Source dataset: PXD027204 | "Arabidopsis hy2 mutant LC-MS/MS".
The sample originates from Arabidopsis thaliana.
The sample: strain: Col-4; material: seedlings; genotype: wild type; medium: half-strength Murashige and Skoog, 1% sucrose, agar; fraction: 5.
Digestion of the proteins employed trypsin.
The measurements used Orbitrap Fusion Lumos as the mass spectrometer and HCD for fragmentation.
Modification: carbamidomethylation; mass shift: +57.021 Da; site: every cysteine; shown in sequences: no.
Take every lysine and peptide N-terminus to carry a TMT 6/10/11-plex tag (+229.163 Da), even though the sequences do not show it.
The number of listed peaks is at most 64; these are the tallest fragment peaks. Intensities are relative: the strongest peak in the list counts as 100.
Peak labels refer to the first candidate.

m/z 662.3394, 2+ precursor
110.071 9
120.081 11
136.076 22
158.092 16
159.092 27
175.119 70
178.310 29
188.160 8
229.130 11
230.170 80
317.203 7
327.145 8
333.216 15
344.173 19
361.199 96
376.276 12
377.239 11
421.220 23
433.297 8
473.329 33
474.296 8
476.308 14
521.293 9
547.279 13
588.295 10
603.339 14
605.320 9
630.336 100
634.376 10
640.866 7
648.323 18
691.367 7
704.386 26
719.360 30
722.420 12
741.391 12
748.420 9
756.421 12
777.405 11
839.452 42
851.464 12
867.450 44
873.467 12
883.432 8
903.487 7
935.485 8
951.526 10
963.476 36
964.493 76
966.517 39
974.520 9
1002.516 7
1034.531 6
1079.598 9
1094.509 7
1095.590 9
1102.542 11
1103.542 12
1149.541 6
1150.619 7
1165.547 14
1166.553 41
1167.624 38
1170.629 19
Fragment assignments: 175.119 = y1, 361.199 = y2, 605.320 = y4, 777.405 = y6, 547.279 = b3, 648.323 = b4, 719.360 = b5, 963.476 = b7, 158.092 = y1-NH3, 344.173 = y2-NH3, 588.295 = y4-NH3, 333.216 = a1, 691.367 = a5, 935.485 = a7, 120.081 = imm(F), 159.092 = imm(W), 230.170 = intact tag
First choice: MGETAPFWR, firm, 99%
Share of listed intensity explained: 36%
Cleavages seen: 5 of 8
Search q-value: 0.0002
Precursor neutral mass: 1322.664 Da
Residues the ladder does not order: M1-E3, P6-F7
Probable second peptide in the scan: MLETYVIAR/2 at m/z 662.88, with 474.296 = b2, 603.339 = b3, 704.386 = b4, 722.420 = y6, 851.464 = y7, 867.450 = b5, 966.517 = b6, 1079.598 = b7